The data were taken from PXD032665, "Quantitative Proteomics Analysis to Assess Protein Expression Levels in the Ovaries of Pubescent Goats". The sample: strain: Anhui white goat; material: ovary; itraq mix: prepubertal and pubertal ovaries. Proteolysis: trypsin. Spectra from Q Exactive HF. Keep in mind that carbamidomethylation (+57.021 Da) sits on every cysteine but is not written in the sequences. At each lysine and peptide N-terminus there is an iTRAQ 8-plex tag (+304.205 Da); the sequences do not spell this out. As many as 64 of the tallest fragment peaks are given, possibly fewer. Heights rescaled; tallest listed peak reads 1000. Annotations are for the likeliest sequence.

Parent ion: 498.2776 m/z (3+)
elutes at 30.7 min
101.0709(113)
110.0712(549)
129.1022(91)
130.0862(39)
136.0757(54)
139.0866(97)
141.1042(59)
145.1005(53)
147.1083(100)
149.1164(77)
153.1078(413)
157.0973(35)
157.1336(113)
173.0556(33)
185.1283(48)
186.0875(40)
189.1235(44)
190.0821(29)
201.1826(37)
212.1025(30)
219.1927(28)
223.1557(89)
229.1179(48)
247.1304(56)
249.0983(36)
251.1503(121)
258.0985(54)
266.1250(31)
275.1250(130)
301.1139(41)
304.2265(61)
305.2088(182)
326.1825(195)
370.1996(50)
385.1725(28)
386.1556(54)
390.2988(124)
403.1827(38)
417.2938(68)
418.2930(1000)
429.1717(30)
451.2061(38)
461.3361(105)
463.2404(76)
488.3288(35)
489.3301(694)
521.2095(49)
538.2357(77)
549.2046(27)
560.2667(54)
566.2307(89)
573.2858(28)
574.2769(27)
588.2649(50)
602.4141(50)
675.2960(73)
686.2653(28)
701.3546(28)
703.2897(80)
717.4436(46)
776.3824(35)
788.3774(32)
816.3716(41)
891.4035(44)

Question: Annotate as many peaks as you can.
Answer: 101.0709 (immonium Q); 110.0712 (immonium H); 157.1336 (AI-CO internal); 173.0556 (DG internal); 185.1283 (AI internal); 186.0875 (GQ internal); 189.1235 (y2+); 223.1557 (HL-CO internal); 229.1179 (ID internal); 247.1304 (HH-CO internal); 251.1503 (HL internal); 266.1250 (QH internal); 275.1250 (HH internal); 301.1139 (DGQ internal); 326.1825 (y3+); 390.2988 (a1+); 403.1827 (QHH internal); 418.2930 (b1+); 429.1717 (DGQQ internal); 451.2061 (GQQH internal); 461.3361 (a2+); 463.2404 (y4+); 489.3301 (b2+); 574.2769 (y5-NH3+); 602.4141 (b3+); 717.4436 (b4+); 776.3824 (y7+); 891.4035 (y8+)

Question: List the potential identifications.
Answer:
1. LAIDGQQHHLG (confidence 99%)

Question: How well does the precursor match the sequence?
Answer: Theoretical m/z = 498.2773, thus error = +0.6 ppm.

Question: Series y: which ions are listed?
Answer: y2, y3, y4, y7 and y8.

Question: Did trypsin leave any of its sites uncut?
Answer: Missed sites: 0.

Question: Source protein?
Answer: Fibrinogen gamma chain (A0A8C2XWS3), residues 437 to 447; number of other genes with the same peptide: 1.